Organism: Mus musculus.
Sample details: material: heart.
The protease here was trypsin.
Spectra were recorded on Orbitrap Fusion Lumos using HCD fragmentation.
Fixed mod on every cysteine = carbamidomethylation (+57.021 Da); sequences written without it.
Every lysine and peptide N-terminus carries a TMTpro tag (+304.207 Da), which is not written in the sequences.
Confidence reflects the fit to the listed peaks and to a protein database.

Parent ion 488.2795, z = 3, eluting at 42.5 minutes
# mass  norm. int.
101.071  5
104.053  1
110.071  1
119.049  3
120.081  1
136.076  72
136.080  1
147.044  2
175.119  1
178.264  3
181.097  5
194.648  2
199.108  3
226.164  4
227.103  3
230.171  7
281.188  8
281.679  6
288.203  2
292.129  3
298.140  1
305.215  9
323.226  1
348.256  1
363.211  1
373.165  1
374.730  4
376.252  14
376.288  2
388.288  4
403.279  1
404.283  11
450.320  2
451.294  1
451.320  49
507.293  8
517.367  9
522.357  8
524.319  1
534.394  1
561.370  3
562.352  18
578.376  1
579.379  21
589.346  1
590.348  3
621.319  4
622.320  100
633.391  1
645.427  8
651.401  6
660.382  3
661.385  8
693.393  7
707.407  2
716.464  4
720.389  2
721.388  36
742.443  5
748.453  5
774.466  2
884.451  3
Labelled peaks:
  101.071 immonium Q
  104.053 immonium M
  136.076 immonium Y
  226.164 y1++
  281.679 y2-NH3++
  292.129 YQ internal
  305.215 tag ion
  348.256 a1
  363.211 y3-NH3++
  376.252 b1
  451.320 y1
  507.293 b2
  561.370 y2-H2O
  562.352 y2-NH3
  579.379 y2
  622.320 b3
  693.393 a4
  721.388 b4
  742.443 y3
  884.451 b5
Interpretation: AMDVYQK (0.99)
Formula: C53[13C]14H109N11[15N]4O18S
Monoisotopic mass: 1461.8147 Da
Intensity explained: 72%
Observed mass: 1461.817 Da
Order not shown by the fragments: none